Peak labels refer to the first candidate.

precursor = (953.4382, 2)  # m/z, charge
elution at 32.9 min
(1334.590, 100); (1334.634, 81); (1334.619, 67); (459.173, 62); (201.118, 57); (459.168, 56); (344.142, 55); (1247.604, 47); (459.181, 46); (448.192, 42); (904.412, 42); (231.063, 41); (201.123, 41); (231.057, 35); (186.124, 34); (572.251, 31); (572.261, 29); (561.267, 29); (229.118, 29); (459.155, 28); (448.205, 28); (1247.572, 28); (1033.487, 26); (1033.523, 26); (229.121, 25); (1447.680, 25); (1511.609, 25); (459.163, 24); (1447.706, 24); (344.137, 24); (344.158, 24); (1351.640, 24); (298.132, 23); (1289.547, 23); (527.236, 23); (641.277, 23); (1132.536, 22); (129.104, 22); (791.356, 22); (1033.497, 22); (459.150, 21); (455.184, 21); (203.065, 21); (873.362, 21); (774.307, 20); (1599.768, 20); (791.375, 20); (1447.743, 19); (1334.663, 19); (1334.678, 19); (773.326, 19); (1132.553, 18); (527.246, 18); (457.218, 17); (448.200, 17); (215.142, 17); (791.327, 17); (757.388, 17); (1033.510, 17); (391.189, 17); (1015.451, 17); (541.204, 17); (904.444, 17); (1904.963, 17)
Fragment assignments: 391.189 = y3 | 448.205 = y4 | 561.267 = y5 | 791.356 = y7 | 904.412 = y8 | 1033.487 = y9 | 1132.536 = y10 | 1247.572 = y11 | 1334.590 = y12 | 1447.680 = y13 | 231.063 = b2 | 344.142 = b3 | 459.173 = b4 | 572.261 = b5 | 774.307 = b7 | 873.362 = b8 | 773.326 = y7-H2O | 1015.451 = y9-H2O | 641.277 = b6-H2O | 203.065 = a2
Best candidate: DDIDLSDVELDDLGKDE, confident
Theoretical neutral mass: 1904.8375 Da; Mass error: +12.8 ppm; Share of listed intensity explained: 34%; Bonds covered: 12 of 16; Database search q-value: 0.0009; Species: Homo sapiens

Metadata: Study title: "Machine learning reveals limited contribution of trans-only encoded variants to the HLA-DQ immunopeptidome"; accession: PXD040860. Derived from Homo sapiens. Experimental condition: run type: fraction series; strain: IHW09063; material: HLA-homozygous B lymphoblastoid cells; medium: RPMI with 15% fetal bovine serum and sodium pyruvate; extract: HLA-DQ-bound peptides (SPVL3 antibody affinity eluate); fraction: RP-HPLC fraction 23. Protease digestion: not performed. MS instrument: TripleTOF 5600.